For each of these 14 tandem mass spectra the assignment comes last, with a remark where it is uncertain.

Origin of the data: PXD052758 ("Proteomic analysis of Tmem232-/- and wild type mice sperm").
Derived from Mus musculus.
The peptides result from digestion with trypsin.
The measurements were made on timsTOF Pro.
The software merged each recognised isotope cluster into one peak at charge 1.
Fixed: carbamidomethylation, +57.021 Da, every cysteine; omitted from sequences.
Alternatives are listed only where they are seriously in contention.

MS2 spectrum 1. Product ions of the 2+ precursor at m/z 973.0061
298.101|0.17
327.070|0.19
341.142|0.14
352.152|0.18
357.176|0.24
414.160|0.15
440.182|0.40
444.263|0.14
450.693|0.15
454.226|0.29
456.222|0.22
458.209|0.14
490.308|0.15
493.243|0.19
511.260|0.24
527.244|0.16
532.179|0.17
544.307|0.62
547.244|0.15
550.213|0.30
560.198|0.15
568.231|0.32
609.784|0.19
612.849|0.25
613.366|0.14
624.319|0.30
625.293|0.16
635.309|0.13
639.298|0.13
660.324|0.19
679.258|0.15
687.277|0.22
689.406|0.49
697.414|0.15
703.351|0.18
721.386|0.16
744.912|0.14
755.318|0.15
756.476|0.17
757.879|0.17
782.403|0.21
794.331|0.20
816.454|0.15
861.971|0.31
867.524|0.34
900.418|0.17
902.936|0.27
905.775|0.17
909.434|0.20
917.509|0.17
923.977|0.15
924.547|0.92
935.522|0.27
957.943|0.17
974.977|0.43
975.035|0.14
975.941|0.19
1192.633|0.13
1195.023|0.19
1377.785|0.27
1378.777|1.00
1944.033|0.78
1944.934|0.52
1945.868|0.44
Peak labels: 544.307 [y5]; 867.524 [y8]; 924.547 [y9]; 1377.785 [y14]; 440.182 [b5]; 568.231 [b6]; 744.912 [y15-NH3²⁺]
Candidate: VN(-17.03)AGDQPGADLGPLITPQAK
Confidence in the match: 0.25
Not ruled out: VNAGDQ(-17.03)PGADLGPLITPQAK (0.10)

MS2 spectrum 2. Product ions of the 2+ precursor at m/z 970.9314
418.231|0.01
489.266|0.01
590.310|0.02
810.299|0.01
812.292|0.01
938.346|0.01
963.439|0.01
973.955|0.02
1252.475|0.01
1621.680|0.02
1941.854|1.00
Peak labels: 418.231 [y4]; 489.266 [y5]; 590.310 [y6]; 810.299 [b7]; 938.346 [b8]; 1252.475 [b11]
Candidate: M(+15.99)TDSFT(-18.01)EQADQVTADVGK
Confidence in the match: 0.10
Not ruled out: M(+15.99)T(-18.01)DSFTEQADQVTADVGK (0.10); M(+15.99)TD(-18.01)SFTEQADQVTADVGK (0.05); M(+15.99)TDS(-18.01)FTEQADQVTADVGK (0.05)

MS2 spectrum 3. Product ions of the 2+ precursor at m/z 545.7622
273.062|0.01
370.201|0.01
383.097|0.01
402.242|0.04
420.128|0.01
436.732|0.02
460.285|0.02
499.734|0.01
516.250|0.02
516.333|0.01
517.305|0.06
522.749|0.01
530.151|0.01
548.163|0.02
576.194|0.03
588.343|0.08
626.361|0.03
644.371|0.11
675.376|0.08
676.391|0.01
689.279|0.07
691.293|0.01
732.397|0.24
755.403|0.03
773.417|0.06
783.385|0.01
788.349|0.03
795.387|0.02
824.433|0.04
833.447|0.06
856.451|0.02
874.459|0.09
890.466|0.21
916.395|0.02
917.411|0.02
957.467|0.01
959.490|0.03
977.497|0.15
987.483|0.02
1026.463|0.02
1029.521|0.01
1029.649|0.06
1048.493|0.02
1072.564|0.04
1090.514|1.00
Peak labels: 402.242 [y3]; 644.371 [y5]; 773.417 [y6]; 874.459 [y7]; 576.194 [b5]; 689.279 [b6]; 788.349 [b7]; 916.395 [b8]; 626.361 [y5-H2O]; 755.403 [y6-H2O]; 856.451 [y7-H2O]; 1090.514 [p]
Candidate: M(+15.99)S(-18.01)TEEIVQR
Confidence in the match: 0.80
Not ruled out: M(+15.99)ST(-18.01)EEIVQR (0.10)

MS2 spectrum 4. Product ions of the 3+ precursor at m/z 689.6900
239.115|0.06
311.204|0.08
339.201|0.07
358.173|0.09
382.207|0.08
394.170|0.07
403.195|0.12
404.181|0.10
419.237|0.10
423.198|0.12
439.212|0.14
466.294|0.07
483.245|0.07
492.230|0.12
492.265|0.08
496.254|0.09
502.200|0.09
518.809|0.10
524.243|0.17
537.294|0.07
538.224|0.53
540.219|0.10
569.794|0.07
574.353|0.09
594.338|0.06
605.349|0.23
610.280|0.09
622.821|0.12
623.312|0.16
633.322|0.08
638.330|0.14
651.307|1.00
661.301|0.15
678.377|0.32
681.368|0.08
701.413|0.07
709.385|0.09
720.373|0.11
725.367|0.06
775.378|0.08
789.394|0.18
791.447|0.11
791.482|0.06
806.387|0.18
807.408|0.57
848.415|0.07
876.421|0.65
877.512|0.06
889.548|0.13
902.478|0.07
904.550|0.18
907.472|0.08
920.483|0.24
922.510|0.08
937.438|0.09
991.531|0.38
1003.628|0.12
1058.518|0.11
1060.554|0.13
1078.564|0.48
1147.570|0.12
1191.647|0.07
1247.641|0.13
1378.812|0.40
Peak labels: 492.265 [y4]; 605.349 [y5]; 720.373 [y6]; 807.408 [y7]; 920.483 [y8]; 991.531 [y9]; 1078.564 [y10]; 1191.647 [y11]; 423.198 [b4]; 538.224 [b5]; 651.307 [b6]; 403.195 [b8²⁺]; 876.421 [b9]; 1147.570 [b12]; 789.394 [y7-H2O]; 902.478 [y8-H2O]; 1060.554 [y10-H2O]; 1058.518 [b11-H2O]; 623.312 [a6]; 339.201 [internal-LPGA]
Candidate: GHLDDLPGALSALSDLHAHK
Confidence in the match: 0.99
Elemental formula: C90H143N27O29
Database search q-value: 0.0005

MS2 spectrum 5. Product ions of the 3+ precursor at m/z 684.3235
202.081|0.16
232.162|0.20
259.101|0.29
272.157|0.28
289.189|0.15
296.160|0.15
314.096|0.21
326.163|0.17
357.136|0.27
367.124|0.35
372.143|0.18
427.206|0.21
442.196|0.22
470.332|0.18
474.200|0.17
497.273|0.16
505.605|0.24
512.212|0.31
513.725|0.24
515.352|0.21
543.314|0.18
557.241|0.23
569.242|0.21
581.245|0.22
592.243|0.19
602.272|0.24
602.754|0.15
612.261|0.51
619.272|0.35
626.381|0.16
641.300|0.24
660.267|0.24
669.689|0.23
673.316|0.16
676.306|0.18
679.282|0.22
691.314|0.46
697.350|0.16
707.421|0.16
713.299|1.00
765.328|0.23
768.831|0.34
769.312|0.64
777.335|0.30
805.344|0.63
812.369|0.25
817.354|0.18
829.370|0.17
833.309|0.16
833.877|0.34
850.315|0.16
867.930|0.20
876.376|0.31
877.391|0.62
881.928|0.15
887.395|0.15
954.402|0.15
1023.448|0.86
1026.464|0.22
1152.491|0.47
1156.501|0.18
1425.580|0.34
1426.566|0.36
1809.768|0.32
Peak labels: 619.272 [y4]; 805.344 [y6]; 876.376 [y7]; 1023.448 [y8]; 1152.491 [y9]; 612.261 [y10²⁺]; 1425.580 [y12]; 713.299 [y12²⁺]; 777.335 [y13²⁺]; 833.877 [y14²⁺]; 626.381 [b6]
Candidate: IIGTLQN(+0.98)SAEFADAFHCR
Confidence in the match: 0.95
Elemental formula: C89H135N25O29S
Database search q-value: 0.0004

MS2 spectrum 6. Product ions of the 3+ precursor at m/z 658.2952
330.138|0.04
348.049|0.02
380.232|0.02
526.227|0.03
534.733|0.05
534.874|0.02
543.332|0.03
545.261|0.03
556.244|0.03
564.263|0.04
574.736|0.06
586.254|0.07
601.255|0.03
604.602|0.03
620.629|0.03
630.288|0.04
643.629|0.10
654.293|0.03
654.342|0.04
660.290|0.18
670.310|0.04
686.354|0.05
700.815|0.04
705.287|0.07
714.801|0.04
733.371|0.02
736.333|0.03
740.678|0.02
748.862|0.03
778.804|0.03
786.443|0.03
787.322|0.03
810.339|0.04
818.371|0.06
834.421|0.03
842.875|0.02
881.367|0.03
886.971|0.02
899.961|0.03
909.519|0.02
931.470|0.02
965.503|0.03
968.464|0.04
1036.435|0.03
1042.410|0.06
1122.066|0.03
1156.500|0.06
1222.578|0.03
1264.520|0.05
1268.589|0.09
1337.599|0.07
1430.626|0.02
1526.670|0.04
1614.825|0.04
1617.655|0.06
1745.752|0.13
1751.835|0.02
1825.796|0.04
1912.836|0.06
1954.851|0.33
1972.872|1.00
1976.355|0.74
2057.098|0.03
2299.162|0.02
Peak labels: 545.261 [y5]; 705.287 [y6]; 818.371 [y7]; 931.470 [y8]; 1617.655 [y13]; 1745.752 [y14]; 1042.410 [b8]; 1268.589 [b10]; 714.801 [b11²⁺]; 1972.872 [p]
Candidate: NLKQEDFELLCPDGTR with a calcium ion in place of two protons (+37.947 Da); the site is not settled
Confidence in the match: 0.40

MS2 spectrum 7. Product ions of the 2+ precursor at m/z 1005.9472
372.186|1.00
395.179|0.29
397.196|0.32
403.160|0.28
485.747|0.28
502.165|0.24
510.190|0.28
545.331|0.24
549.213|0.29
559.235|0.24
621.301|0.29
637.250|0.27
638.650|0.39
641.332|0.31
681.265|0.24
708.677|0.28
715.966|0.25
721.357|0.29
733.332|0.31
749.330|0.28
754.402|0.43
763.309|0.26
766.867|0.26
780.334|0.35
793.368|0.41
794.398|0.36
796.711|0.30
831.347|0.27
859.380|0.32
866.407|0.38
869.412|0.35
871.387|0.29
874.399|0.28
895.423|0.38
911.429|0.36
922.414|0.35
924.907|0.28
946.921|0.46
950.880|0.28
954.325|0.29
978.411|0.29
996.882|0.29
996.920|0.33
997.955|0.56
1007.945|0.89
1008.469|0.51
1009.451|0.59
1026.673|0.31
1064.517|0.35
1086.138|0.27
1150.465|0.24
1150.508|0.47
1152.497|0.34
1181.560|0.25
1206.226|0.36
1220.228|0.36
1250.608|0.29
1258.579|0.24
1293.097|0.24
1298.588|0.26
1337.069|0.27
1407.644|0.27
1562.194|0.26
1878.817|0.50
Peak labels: 372.186 [y4]; 874.399 [y8]; 1150.508 [y10]; 1878.817 [b17]; 924.907 [y16-H2O²⁺]; 502.165 [b5-H2O]
Candidate: GSNTCELVFEDCKVPAAN
Confidence in the match: 0.40

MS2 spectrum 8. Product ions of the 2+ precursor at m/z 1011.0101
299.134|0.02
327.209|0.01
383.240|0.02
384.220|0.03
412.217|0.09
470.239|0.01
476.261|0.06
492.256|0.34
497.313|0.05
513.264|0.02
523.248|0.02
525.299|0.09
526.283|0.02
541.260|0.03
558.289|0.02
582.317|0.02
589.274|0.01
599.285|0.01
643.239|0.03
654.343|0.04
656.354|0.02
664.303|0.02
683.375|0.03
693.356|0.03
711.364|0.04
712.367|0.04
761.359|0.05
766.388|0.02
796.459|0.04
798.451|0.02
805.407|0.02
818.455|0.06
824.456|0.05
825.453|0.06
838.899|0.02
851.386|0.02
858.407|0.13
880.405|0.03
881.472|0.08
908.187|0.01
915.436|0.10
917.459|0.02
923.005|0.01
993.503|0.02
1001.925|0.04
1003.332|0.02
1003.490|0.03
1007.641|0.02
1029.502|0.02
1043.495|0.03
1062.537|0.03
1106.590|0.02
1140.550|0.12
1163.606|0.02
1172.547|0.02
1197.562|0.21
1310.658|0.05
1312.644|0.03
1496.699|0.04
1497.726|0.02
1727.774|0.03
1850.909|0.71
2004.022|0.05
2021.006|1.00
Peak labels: 492.256 [y4]; 664.303 [y6]; 761.359 [y7]; 858.407 [y8]; 915.436 [y9]; 1043.495 [y10]; 1140.550 [y11]; 1197.562 [y12]; 599.285 [y12²⁺]; 1310.658 [y13]; 1496.699 [y15]; 805.407 [y16²⁺]; 1850.909 [y19]; 412.217 [b5]; 525.299 [b6]; 582.317 [b7]; 711.364 [b8]; 824.456 [b9]; 881.472 [b10]; 1106.590 [b12]; 1163.606 [b13]; 589.274 [y5-H2O]; 917.459 [y19-NH3²⁺]; 693.356 [b8-H2O]; 683.375 [a8]; 796.459 [a9]; 2021.006 [p]; 541.260 [internal-P(+15.99)GALGE]
Candidate: GLP(+15.99)GALGEIGPQGPPGDP(+15.99)GFR
Confidence in the match: 0.75

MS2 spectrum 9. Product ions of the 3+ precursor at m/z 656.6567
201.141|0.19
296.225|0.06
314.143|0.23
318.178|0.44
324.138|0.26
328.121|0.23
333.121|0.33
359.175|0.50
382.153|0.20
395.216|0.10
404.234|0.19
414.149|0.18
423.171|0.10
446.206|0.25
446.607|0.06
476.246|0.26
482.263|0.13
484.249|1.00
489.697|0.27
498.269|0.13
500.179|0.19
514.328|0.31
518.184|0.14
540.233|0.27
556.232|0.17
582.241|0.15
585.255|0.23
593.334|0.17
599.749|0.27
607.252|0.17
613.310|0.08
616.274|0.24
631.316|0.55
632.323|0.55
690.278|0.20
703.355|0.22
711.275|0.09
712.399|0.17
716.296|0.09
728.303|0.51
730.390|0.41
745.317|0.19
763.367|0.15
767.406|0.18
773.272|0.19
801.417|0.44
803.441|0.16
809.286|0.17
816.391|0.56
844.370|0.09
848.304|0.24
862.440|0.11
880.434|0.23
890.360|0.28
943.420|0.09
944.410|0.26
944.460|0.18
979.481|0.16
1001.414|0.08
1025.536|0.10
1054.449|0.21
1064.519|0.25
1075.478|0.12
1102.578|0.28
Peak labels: 314.143 [y3]; 484.249 [y5]; 631.316 [y6]; 730.390 [y7]; 801.417 [y8]; 359.175 [b3]; 446.206 [b4]; 1054.449 [b9]; 613.310 [y6-H2O]; 1025.536 [y10-NH3]; 616.274 [b6-H2O]; 745.317 [b7-H2O]; 318.178 [internal-AVF]; 476.246 [internal-YQIA]
Candidate: NLMSSTEYQIAVFAVSAH
Confidence in the match: 0.90
Elemental formula: C87H134N22O28S
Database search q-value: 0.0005

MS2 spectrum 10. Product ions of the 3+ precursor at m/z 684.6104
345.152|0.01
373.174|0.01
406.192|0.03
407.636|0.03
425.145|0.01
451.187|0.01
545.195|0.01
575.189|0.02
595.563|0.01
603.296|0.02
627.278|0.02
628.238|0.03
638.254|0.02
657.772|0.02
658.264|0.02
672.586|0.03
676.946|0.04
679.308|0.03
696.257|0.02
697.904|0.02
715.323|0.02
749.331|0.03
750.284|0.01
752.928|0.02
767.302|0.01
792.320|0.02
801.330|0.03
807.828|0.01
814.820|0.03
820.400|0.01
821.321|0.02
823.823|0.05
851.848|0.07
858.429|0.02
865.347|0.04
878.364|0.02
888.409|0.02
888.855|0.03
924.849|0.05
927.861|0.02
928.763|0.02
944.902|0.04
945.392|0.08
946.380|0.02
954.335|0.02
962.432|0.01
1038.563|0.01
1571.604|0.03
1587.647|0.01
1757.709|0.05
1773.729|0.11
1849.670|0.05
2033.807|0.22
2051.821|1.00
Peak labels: 406.192 [y4]; 749.331 [y7]; 801.330 [y14²⁺]; 851.848 [y15²⁺]; 1773.729 [y16]; 944.902 [y17²⁺]; 451.187 [b4]; 792.320 [y14-H2O²⁺]; 878.364 [y16-H2O²⁺]; 2051.821 [p]
Candidate: YDATMVEINPMVEDSDGK with a calcium ion in place of two protons (+37.947 Da); the site is not settled
Confidence in the match: 0.40

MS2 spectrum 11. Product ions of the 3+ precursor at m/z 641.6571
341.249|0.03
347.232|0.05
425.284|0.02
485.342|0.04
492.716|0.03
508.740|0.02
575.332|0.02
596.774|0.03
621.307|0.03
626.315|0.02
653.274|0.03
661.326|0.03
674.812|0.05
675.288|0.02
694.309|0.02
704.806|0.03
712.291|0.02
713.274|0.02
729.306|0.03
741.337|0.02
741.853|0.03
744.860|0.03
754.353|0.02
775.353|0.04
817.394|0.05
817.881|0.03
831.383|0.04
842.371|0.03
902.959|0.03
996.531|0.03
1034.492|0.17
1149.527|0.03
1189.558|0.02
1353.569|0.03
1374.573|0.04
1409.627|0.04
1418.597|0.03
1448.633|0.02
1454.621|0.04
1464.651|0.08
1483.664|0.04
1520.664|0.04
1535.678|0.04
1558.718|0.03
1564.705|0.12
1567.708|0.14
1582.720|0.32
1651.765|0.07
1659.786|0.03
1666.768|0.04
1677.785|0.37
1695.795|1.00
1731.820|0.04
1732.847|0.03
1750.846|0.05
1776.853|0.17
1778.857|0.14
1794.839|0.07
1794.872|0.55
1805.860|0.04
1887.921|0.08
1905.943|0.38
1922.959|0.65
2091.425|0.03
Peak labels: 347.232 [y3]; 575.332 [y5]; 996.531 [y9]; 1149.527 [y10]; 741.337 [y13²⁺]; 1582.720 [y14]; 1695.795 [y15]; 1794.872 [y16]; 341.249 [b3]; 674.812 [b12²⁺]; 1776.853 [b16]; 1464.651 [y13-NH3]; 1564.705 [y14-H2O]; 1677.785 [y15-H2O]; 425.284 [b4-NH3]; 1558.718 [b14-H2O]; 1922.959 [p]
Candidate: KVITAFNDGLNHLDSLK plus a calcium ion in place of two protons (+37.947 Da), site not determined
Confidence in the match: 0.90

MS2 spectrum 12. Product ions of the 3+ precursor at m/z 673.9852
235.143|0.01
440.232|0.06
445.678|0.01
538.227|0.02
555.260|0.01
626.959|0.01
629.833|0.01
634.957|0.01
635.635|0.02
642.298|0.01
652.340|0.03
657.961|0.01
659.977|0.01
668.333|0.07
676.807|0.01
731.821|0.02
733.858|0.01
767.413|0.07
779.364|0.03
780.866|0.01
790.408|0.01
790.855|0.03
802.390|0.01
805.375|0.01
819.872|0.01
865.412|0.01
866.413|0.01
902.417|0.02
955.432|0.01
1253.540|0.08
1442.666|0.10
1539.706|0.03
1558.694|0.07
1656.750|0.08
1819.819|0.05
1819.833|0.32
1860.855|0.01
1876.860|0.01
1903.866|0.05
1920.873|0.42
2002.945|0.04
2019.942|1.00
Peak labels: 440.232 [y3]; 555.260 [y4]; 767.413 [y6]; 779.364 [y12²⁺]; 1656.750 [y13]; 1819.833 [y14]; 1920.873 [y15]; 1253.540 [b10]; 538.227 [y4-NH3]; 865.412 [y7-NH3]; 1539.706 [y12-H2O]; 819.872 [y13-H2O²⁺]; 1903.866 [y15-NH3]; 2019.942 [p]
Candidate: VTYVDFLVYDVLDQHR, carrying a calcium ion in place of two protons (+37.947 Da) at an undetermined site
Confidence in the match: 0.40

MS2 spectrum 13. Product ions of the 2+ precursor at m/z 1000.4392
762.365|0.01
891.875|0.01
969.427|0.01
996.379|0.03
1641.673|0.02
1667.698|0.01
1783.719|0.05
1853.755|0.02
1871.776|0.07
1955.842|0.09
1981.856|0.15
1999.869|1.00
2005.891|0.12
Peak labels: 762.365 [y7]; 996.379 [b8]; 1667.698 [b14]; 1853.755 [b16]; 1999.869 [p]
Candidate: TQLEELEDELQATEDAK with a potassium ion in place of a proton (+37.956 Da) (unlocalised)
Confidence in the match: 0.40

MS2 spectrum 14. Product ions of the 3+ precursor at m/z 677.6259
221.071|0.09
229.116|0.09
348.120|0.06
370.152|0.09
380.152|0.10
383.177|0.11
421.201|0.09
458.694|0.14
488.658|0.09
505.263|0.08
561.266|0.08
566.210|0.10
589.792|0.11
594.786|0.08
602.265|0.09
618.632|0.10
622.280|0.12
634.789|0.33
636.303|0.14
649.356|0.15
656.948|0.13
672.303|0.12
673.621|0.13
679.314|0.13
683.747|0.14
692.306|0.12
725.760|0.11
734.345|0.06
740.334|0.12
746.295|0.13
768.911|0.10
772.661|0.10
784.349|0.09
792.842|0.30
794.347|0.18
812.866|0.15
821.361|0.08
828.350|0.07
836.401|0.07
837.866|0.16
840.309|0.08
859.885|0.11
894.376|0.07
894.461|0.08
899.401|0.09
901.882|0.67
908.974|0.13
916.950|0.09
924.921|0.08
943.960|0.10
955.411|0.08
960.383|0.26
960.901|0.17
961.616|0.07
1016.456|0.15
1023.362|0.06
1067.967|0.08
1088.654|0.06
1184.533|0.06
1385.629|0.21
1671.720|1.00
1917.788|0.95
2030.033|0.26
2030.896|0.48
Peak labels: 649.356 [y5]; 634.789 [y10²⁺]; 692.306 [y11²⁺]; 792.842 [y13²⁺]; 1671.720 [y14]; 901.882 [y15²⁺]; 1917.788 [y16]; 229.116 [b2]; 740.334 [y12-H2O²⁺]; 784.349 [y13-NH3²⁺]
Candidate: IDMSSNN(+0.98)GCMRDPTLYR
Confidence in the match: 0.90
Elemental formula: C81H131N25O30S3
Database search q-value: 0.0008